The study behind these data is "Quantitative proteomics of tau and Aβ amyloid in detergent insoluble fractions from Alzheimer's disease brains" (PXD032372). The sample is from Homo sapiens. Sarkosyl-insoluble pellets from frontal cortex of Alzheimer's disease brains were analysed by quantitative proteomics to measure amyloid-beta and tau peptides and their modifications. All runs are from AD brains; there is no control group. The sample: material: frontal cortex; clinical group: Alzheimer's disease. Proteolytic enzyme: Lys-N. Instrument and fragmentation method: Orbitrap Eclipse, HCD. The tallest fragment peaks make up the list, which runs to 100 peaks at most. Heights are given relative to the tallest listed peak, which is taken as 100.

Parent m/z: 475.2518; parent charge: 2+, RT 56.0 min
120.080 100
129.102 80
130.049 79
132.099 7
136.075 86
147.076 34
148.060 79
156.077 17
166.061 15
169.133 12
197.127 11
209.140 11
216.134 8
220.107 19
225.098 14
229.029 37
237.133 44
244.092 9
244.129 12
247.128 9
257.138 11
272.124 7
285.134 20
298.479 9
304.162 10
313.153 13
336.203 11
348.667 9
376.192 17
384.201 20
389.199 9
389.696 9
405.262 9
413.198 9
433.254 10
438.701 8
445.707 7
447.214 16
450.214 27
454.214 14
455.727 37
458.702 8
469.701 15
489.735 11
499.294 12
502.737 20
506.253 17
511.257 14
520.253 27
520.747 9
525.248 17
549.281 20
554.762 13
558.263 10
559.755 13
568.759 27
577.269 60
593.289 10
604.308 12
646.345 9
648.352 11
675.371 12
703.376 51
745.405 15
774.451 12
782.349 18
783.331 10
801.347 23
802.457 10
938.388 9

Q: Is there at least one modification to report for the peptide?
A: No, there is none to report.

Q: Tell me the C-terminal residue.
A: E, that is, glutamate.

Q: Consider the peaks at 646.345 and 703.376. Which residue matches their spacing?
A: That is a gap of 57.031, so it matches glycine (G) (residue mass 57.021).

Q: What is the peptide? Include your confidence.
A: KDGVVFGVE (prob. 0.99)

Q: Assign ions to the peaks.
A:
148.060: y1
247.128: y2
244.129: b2
499.294: b5
646.345: b6
703.376: b7
802.457: b8
130.049: y1-H2O
216.134: a2
774.451: a8
272.124: internal-DGV
120.080: Imm-F

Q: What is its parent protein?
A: Proteasome subunit alpha type-3 (PSMA3, P25788), residues 43 to 51.

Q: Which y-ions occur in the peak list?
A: y1 and y2.

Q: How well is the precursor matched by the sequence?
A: Theoretical m/z 475.2531; mass error -2.7 ppm.